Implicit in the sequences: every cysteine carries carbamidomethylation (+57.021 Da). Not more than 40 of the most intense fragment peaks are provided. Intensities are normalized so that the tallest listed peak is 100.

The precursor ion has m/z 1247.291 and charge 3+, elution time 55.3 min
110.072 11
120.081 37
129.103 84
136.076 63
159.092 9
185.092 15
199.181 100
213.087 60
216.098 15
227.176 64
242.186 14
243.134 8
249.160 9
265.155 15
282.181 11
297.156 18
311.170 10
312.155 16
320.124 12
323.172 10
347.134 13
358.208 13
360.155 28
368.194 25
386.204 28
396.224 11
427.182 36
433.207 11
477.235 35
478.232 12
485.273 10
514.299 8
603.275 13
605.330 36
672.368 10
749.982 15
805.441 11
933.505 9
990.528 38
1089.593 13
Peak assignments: 265.155 = y2 | 477.235 = y4 | 605.330 = y5 | 805.441 = y7 | 933.505 = y9 | 990.528 = y10 | 1089.593 = y11 | 227.176 = b2 | 672.368 = b7-H2O | 199.181 = a2 | 185.092 = int PD-CO | 213.087 = int PD | 216.098 = int SQ | 242.186 = int LK | 243.134 = int EL | 312.155 = int PDV | 320.124 = int DGF | 360.155 = int PDF | 427.182 = int PDVD | 433.207 = int DGFL | 120.081 = imm. F | 136.076 = imm. Y
Sequence: ILYGGSVTADNCKELASQPDVDGFLVGGASLKPDFV (0.60); or none of these (0.40)

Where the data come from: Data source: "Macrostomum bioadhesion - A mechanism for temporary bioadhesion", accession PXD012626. Source species: Macrostomum lignano. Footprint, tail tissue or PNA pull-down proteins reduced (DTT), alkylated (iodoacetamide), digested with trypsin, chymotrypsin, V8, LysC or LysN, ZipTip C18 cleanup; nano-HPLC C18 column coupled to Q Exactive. Recorded for this sample: strain: DV1. Digested with trypsin. Acquired on Q Exactive with HCD.